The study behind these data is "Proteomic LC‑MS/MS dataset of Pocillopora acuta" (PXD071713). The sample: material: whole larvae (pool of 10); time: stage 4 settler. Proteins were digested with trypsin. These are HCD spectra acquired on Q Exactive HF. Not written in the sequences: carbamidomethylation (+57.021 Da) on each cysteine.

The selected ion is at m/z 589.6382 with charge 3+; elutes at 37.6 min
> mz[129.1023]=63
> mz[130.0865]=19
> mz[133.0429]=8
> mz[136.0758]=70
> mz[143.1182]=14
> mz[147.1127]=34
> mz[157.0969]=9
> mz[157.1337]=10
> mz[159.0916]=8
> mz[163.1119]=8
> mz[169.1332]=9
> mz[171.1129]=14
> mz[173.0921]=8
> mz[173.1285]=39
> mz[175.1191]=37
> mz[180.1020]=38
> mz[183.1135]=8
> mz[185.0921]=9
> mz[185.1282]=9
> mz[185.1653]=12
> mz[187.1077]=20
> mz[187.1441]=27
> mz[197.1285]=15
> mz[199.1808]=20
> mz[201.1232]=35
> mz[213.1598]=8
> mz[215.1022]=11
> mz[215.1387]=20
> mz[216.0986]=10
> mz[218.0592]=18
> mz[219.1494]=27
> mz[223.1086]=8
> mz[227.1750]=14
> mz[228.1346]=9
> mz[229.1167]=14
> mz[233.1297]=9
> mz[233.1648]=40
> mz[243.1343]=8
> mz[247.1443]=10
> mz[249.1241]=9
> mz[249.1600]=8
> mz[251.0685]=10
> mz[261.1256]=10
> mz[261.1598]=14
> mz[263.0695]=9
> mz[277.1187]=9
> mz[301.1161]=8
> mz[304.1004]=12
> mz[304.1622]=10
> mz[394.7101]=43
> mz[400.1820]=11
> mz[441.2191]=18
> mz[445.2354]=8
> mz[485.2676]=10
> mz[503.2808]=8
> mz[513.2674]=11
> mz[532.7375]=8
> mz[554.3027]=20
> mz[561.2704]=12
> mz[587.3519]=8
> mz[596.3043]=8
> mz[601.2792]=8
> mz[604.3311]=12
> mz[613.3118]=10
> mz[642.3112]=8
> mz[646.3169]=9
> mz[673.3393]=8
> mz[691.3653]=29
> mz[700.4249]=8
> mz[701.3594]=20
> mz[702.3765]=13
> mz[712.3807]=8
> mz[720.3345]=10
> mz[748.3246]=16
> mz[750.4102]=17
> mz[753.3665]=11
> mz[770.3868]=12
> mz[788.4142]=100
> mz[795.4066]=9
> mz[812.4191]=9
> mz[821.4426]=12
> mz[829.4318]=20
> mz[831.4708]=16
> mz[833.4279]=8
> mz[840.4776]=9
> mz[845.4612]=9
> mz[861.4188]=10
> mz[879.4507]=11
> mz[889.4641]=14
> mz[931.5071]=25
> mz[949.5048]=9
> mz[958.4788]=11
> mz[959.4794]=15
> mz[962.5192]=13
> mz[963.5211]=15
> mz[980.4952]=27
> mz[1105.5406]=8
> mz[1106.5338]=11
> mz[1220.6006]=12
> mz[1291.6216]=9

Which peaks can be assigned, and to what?
147.1127 = y1 +K | 503.2808 = y4 +NLE | 604.3311 = y5 +T | 691.3653 = y6 +S | 788.4142 = y7 +P | 394.7101 = y7++ | 889.4641 = y8 +T | 445.2354 = y8++ | 261.1598 = b2 +FL | 561.2704 = b5 +GNE | 129.1023 = y1-H2O | 130.0865 = y1-NH3 | 485.2676 = y4-H2O | 748.3246 = b7-NH3 | 861.4188 = b8-NH3 | 233.1648 = a2 | 301.1161 = internal GNE | 400.1820 = internal PSTN | 513.2674 = internal PSTNL | 642.3112 = internal PSTNLE

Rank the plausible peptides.
FLGNEFGLTPSTNLEK (secure)

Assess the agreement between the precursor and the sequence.
Error in ppm: +2.3 (calculated m/z 589.6368).

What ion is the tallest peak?
m/z 788.4142 corresponds to y7, i.e. the last 7 residues (PSTNLEK), charge 1+.

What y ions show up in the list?
y1, y4, y5, y6, y7 and y8.

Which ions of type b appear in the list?
b2 and b5.